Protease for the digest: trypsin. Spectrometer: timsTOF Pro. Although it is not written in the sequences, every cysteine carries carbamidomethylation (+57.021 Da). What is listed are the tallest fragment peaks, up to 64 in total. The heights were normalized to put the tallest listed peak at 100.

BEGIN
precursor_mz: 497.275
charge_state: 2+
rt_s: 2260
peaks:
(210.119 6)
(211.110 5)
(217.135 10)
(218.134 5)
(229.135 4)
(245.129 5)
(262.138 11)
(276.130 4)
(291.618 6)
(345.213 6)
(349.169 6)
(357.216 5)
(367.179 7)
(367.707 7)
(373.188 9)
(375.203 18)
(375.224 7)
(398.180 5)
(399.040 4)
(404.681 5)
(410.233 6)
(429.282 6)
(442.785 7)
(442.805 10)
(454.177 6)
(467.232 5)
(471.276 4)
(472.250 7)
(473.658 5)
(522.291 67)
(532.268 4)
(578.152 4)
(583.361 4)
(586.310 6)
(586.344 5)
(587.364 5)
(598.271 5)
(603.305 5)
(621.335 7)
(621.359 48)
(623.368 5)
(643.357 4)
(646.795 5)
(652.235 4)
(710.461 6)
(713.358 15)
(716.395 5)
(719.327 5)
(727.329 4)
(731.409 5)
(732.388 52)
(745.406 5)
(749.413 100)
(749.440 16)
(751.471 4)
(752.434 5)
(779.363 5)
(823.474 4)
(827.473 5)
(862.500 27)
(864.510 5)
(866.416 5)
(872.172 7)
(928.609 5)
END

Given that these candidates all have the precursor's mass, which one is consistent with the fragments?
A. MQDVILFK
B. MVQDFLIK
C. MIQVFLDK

C, sequence MIQVFLDK.

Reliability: 0.99
Labelled peaks: 217.135 is a2, 245.129 is b2, 262.138 is y2, 357.216 is y3-H2O, 373.188 is b3, 375.203 is internal QVF, 375.224 is y3, 472.250 is b4, 522.291 is y4, 621.359 is y5, 731.409 is y6-H2O, 732.388 is y6-NH3, 749.413 is y6, 862.500 is y7